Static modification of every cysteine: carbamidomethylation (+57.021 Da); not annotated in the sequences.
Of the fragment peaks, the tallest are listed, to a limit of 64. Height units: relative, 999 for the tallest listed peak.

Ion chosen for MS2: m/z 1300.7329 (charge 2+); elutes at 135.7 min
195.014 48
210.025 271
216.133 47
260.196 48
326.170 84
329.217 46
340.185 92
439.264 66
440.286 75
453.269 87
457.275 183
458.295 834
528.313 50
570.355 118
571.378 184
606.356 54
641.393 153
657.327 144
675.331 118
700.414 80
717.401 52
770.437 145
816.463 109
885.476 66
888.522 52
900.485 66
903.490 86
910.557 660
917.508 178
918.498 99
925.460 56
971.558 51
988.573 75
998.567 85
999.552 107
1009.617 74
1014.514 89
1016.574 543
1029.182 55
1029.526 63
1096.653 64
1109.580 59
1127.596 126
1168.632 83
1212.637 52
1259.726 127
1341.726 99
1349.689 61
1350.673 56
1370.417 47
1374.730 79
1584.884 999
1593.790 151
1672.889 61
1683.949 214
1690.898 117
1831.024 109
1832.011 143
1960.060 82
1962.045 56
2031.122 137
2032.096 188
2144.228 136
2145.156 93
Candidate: ISKQLAEFVPLDYSVPIEIPTIK
P(correct): 0.99
Runners-up: -
Modified residues: none | Cleavages seen: 16 of 22 | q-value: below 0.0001 | Species: Homo sapiens | Precursor neutral mass: 2599.451 Da | Order not shown by the fragments: I1-K3, P10-L11, P16-I17, P20-T21, I22-K23
What each peak is:
- 216.133: int SK
- 260.196: y2
- 326.170: int PLD
- 329.217: b3
- 340.185: int PIE
- 439.264: b4-H2O
- 440.286: y4-H2O
- 453.269: int PIEI
- 457.275: b4
- 458.295: y4
- 570.355: b5
- 571.378: y5
- 641.393: b6
- 675.331: int PLDYSV
- 700.414: y6
- 770.437: b7
- 885.476: b16-H2O^2
- 900.485: b8-NH3
- 910.557: y8
- 917.508: b8
- 988.573: a9
- 998.567: b9-H2O
- 999.552: b9-NH3
- 1009.617: y9
- 1016.574: b9
- 1096.653: y10
- 1259.726: y11
- 1341.726: b12
- 1374.730: y12
- 1584.884: y14
- 1672.889: b15-H2O
- 1683.949: y15
- 1690.898: b15
- 1831.024: y16
- 1960.060: y17
- 2031.122: y18

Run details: The study's record names Homo sapiens and Mus musculus. Proteins were cut into peptides with trypsin. Spectra from Q Exactive.